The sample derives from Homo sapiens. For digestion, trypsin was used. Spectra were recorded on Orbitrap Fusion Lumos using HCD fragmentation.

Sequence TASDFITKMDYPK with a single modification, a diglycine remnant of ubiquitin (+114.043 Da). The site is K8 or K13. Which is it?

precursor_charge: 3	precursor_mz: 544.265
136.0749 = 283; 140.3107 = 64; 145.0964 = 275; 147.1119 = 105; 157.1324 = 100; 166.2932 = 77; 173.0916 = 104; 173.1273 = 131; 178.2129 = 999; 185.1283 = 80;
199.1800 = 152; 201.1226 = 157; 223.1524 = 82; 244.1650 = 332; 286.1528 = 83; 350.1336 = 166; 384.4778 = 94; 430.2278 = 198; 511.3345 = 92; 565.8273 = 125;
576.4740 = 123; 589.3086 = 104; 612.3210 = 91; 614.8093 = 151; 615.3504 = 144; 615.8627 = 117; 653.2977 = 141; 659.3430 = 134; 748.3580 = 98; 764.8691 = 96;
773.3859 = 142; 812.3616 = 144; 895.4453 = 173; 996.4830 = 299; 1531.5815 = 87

The site of modification is K8; the peptide is TASDFITK[+114.0429]MDYPK. Modification at K8 explains y1 at 147.1119, y2 at 244.1650 and y5 at 653.2977; modification at K13 does not.

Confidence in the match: 99%
Fragment ions: 136.0749: imm. Y, 145.0964: a2, 147.1119: y1, 173.0916: b2, 244.1650: y2, 350.1336: SDF internal, 653.2977: y5, 895.4453: y6, 996.4830: y7